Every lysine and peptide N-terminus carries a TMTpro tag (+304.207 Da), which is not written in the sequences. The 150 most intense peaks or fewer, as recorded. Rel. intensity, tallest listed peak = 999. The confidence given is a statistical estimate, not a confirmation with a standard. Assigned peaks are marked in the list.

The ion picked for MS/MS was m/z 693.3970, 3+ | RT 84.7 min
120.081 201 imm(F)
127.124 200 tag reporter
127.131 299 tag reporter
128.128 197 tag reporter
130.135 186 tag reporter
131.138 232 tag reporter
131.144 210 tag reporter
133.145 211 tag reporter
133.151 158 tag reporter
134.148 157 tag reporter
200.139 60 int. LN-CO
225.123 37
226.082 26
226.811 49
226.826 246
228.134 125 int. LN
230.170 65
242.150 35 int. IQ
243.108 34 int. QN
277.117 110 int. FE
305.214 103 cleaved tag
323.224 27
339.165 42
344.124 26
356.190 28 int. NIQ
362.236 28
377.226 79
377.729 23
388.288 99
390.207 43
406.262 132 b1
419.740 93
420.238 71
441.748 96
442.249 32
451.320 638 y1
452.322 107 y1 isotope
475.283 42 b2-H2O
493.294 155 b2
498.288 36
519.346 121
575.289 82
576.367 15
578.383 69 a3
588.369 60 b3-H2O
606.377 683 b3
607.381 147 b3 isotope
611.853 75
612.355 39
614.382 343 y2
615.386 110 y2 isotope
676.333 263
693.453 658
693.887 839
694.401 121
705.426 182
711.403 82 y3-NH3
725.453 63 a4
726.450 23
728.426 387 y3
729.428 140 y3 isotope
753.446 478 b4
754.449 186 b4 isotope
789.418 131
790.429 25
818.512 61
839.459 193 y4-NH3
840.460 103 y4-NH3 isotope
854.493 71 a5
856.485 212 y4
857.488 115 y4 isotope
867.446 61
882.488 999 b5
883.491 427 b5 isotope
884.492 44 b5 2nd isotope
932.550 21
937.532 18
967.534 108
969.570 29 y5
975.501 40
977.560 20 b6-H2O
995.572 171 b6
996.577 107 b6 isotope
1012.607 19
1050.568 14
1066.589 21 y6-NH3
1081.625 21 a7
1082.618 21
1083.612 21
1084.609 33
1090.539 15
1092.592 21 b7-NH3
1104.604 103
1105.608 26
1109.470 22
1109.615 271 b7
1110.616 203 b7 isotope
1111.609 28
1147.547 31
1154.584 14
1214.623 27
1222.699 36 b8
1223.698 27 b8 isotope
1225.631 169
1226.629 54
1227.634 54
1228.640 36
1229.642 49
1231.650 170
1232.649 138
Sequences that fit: {"TSLFELNIQNYK": "almost certain, 99%"}
Error: -0.6 ppm | Backbone bonds with an ion: 11 of 11 | Protein: Uncharacterized protein (Bd3030, Q6MIW5) | Organism: Bdellovibrio bacteriovorus | Order taken from the database: none
Likely also present: TLWINGDWITGQGASR (3+), giving 390.207 y4, 519.346 b2, 575.289 y6, 676.333 y7, 705.426 b3, 789.418 y8, 818.512 b4, 932.550 b5, 975.501 y9, 1104.604 b7, 1147.547 y11

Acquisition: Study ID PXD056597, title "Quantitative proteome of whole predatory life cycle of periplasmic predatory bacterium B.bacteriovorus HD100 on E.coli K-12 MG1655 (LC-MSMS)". This sample is of Bdellovibrio bacteriovorus HD100 origin. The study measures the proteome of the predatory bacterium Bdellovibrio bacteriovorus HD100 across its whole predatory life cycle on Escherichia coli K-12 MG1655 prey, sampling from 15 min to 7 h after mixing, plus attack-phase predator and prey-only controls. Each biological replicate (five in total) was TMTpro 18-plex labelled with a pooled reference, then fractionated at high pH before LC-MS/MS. Sample conditions: strain: HD100 and K-12 MG1655; material: cell pellet; genotype: wild type; medium: Ca/HEPES buffer. The digest was prepared with trypsin. Instrument: Orbitrap Fusion Lumos.